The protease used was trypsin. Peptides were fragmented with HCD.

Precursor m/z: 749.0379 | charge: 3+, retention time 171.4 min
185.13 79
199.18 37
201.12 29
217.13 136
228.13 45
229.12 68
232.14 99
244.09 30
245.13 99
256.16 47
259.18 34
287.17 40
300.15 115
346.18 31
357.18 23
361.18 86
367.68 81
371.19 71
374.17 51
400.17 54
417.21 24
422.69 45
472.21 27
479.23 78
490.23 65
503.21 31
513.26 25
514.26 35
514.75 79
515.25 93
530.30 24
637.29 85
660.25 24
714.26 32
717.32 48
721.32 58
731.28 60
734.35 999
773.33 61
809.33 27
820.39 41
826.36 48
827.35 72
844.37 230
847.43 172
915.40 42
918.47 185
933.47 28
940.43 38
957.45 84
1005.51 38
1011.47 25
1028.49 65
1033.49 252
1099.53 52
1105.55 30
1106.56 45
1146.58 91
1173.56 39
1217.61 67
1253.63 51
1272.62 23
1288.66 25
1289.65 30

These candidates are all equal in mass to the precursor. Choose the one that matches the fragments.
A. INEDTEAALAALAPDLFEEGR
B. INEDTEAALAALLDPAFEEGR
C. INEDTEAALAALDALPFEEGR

Option C, INEDTEAALAALDALPFEEGR.

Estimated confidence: high, 99%
Labelled peaks: 185.13: int. AL | 201.12: int. LD-CO | 217.13: int. PF-CO | 228.13: b2 | 229.12: int. LD | 232.14: y2 | 244.09: int. NE | 245.13: int. PF | 256.16: int. AAL | 300.15: int. ALD | 357.18: b3 | 361.18: y3 | 367.68: y6^2 | 371.19: int. AALD | 374.17: int. PFE | 490.23: y4 | 503.21: int. PFEE | 637.29: y5 | 717.32: y6-NH3 | 734.35: y6 | 773.33: b7 | 826.36: b8-H2O | 827.35: b8-NH3 | 844.37: b8 | 847.43: y7 | 918.47: y8 | 940.43: b9-NH3 | 957.45: b9 | 1011.47: b10-NH3 | 1028.49: b10 | 1033.49: y9 | 1099.53: b11 | 1146.58: y10 | 1217.61: y11 | 1288.66: y12 | 1289.65: y12 isotope